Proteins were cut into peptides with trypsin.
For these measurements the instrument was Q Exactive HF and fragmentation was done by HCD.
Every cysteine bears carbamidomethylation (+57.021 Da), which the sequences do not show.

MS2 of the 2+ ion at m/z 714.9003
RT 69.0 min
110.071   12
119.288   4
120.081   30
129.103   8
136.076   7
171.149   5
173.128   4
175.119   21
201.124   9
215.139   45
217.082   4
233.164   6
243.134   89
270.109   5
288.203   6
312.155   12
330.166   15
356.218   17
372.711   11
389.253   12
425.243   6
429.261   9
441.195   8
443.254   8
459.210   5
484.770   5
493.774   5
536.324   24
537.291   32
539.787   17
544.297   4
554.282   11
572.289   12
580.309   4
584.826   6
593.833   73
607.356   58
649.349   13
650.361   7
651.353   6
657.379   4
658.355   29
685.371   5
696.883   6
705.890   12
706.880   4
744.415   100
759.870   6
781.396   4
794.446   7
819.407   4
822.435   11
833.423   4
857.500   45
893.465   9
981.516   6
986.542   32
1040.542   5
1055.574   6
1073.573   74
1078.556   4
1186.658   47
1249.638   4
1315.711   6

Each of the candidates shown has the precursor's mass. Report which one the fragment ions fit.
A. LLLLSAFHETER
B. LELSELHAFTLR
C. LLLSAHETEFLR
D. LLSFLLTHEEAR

Final answer: B, LELSELHAFTLR. The b and y ions that match come to 3 for A, 24 for B, 4 for C and 4 for D.

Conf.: confident
Ion assignments: imm H at 110.071; imm F at 120.081; int(LS-CO) at 173.128; y1 at 175.119; int(LS) at 201.124; a2 at 215.139; int(SE) at 217.082; b2 at 243.134; y2 at 288.203; int(ELS-H2O) at 312.155; int(ELS) at 330.166; b3 at 356.218; y6^2 at 372.711; y3 at 389.253; b4-H2O at 425.243; b4 at 443.254; int(ELSE) at 459.210; y8-H2O^2 at 484.770; y8^2 at 493.774; y4 at 536.324; y9^2 at 537.291; a5 at 544.297; b5-H2O at 554.282; b5 at 572.289; y10-H2O^2 at 584.826; y10^2 at 593.833; y5 at 607.356; y11-H2O^2 at 649.349; a6 at 657.379; y11^2 at 658.355; b6 at 685.371; parent-H2O^2 at 705.890; y6 at 744.415; a7 at 794.446; b7 at 822.435; y7 at 857.500; b8 at 893.465; y8 at 986.542; b9 at 1040.542; y9 at 1073.573; y10 at 1186.658; y11 at 1315.711